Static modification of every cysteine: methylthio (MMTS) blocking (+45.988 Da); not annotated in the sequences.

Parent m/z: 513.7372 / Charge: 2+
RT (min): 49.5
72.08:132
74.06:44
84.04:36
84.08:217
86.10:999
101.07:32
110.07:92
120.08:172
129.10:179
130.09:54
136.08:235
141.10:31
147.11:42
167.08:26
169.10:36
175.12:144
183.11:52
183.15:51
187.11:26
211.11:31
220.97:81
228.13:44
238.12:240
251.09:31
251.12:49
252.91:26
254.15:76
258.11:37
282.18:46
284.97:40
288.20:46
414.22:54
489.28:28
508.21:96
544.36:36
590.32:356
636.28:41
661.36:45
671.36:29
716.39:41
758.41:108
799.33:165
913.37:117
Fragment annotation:
  175.12 y1 +R
  508.21 y4 +SMD
  636.28 y5 +Q
  799.33 y6 +Y
  913.37 y7 +N
  228.13 b2 +IN
  211.11 b2-NH3
  84.04 imm(Q-NH3)
  86.10 imm(L/I)
  101.07 imm(Q)
  136.08 imm(Y)
Assignment: INYQSMDR, probability 0.99
Modifications: none
Calculated monoisotopic mass: 1025.4600 Da
Precursor mass error: -0.2 ppm
Matched intensity: 43%
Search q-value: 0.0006
Source protein: Phenylalanine--tRNA ligase, mitochondrial (MSF1, P08425)
Position in protein: 435-442
Order not shown by the fragments: S5-D7

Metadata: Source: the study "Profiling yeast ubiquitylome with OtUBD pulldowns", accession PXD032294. The sample was taken from Saccharomyces cerevisiae. Experimental condition: material: whole cell lysate, affinity pulldown eluate; medium: YPD; time: mid-exponential phase. enzyme=trypsin. Spectra from Q Exactive.